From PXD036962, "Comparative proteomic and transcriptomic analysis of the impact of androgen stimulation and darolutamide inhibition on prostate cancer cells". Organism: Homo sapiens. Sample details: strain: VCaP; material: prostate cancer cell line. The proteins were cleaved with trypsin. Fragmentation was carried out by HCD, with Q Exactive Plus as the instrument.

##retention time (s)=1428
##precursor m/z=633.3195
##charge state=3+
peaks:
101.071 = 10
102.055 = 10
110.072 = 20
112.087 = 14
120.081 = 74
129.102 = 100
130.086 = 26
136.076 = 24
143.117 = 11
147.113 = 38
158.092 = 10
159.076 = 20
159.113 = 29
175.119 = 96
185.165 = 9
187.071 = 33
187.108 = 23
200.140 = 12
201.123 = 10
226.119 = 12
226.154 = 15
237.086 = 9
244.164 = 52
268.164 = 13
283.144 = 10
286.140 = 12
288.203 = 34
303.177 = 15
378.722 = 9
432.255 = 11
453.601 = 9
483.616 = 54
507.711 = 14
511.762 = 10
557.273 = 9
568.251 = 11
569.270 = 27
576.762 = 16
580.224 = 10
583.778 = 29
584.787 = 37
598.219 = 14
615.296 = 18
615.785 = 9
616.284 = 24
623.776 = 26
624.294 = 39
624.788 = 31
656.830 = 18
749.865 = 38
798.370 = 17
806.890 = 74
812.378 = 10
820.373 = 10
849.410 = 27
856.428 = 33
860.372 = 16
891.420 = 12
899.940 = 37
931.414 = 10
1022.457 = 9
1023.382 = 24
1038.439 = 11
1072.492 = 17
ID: VSVNGETVHREEEKER 0.90
Modified residues: none
Calculated mass: 1896.9290 Da
Precursor mass error: +4.1 ppm
Matched intensity: 30%
Cleavages seen: 7 of 15
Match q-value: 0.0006
From protein: LIM and calponin homology domains-containing protein 1 (LIMCH1, Q9UPQ0)
Residues: 560-575
Protein's organism: Homo sapiens
Order not shown by the fragments: G5-E6, T7-E13, K14-E15
Identified fragments:
175.119: y1
806.890: y13++
749.865: y12++
899.940: y15++
856.428: y14++
159.113: a2
187.108: b2
110.072: immonium H
656.830: y10++
798.370: y13-NH3++
112.087: immonium R-NH3
268.164: b3-H2O
891.420: y15-NH3++
432.255: y3
102.055: immonium E
158.092: y1-NH3